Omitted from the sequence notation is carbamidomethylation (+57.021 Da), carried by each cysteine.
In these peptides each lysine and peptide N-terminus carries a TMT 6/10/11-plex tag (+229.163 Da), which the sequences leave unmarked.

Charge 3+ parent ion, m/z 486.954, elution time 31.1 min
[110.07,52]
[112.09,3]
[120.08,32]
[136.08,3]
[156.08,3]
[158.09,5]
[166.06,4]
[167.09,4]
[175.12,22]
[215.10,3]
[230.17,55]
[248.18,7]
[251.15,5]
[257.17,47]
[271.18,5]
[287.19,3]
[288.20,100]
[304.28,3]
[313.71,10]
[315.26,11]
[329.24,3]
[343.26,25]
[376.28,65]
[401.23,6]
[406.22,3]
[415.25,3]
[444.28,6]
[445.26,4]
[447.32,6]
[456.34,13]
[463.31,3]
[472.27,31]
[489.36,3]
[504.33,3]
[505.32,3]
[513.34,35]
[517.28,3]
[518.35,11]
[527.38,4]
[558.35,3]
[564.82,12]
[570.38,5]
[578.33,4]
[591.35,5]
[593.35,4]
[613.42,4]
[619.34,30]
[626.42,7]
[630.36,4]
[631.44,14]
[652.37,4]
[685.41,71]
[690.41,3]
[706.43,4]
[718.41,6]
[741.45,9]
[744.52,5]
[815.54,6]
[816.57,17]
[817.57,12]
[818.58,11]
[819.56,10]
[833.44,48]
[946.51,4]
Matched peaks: {"376.28": "y1 +K", "513.34": "y2 +H", "257.17": "y2²⁺", "626.42": "y3 +I", "313.71": "y3²⁺", "741.45": "y4 +D", "287.19": "b1 +G", "401.23": "b2 +N", "472.27": "b3 +A", "619.34": "b4 +F", "718.41": "b5 +V", "833.44": "b6 +D", "946.51": "b7 +I", "444.28": "a3", "690.41": "a5", "215.10": "internal-VD", "251.15": "internal-IH", "110.07": "Imm-H", "120.08": "Imm-F", "230.17": "cleaved tag"}
Ranked matches:
1. GNAFVDIHK: confident, 99%
Modifications: only the fixed ones
Neutral mass: 1457.840 Da

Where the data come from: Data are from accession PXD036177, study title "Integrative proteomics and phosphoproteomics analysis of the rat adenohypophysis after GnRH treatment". The specimen is from Rattus norvegicus. Conditions of this sample: material: adenohypophysis; multiplexed conditions: negative control and GnRH (gonadorelin) treated. enzyme=trypsin. Instrument used: Q Exactive HF. Fragmentation used: HCD.